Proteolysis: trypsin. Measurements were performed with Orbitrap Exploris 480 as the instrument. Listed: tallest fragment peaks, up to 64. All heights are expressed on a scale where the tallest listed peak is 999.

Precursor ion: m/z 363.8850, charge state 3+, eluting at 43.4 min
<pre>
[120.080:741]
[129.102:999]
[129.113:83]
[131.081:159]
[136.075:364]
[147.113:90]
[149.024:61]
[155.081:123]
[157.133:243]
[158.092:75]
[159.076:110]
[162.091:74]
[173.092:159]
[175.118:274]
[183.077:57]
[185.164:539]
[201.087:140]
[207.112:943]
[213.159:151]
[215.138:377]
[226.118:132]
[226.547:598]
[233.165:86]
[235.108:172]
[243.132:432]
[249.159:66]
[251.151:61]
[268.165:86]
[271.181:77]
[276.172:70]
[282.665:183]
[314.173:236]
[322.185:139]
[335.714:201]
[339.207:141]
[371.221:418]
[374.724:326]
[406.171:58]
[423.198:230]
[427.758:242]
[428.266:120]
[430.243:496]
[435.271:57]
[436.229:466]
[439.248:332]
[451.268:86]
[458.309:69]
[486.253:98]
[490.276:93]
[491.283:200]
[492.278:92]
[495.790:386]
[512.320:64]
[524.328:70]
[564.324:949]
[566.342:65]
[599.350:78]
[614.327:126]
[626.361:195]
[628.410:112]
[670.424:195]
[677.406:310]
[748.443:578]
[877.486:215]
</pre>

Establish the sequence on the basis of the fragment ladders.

The precursor, m/z 363.8850 with charge state 3+, has neutral mass 1088.633 Da.

y series, read from the C-terminus, beginning at water plus a proton (19.018):
y1 175.118: +156.100 = R
y2 322.185: +147.067 = F
y3 436.229: +114.044 = N
y4 564.324: +128.095 = K
y5 677.406: +113.082 = L/I
y6 748.443: +71.037 = A
y7 877.486: +129.043 = E
From: last y ion; to: whole peptide (MH+); difference: 212.15 = possibly L/I + V

Reading, N- to C-terminus: [gap 212.15]EALKNFR (unresolved stretches are given as masses). L stands for leucine or isoleucine, which have the same mass.

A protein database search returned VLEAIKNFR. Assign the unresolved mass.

212.15 = VL (calculated 212.152)
Calculated mass 1088.634 Da; observed 1088.633 Da.

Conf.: 0.99
Interpreted peaks: 564.324 is y4; 120.080 is imm(F); 748.443 is y6; 185.164 is a2; 430.243 is y7-H2O(2+); 436.229 is y3; 243.132 is int LE; 495.790 is y8(2+); 215.138 is int LE-CO; 439.248 is y7(2+); 374.724 is y6(2+); 677.406 is y5; 175.118 is y1; 314.173 is int LEA; 877.486 is y7; 282.665 is y4(2+); 173.092 is int EA-CO; 213.159 is b2; 339.207 is y5(2+); 201.087 is int EA; 322.185 is y2; 129.113 is imm(R); 158.092 is y1-NH3; 183.077 is int EA-H2O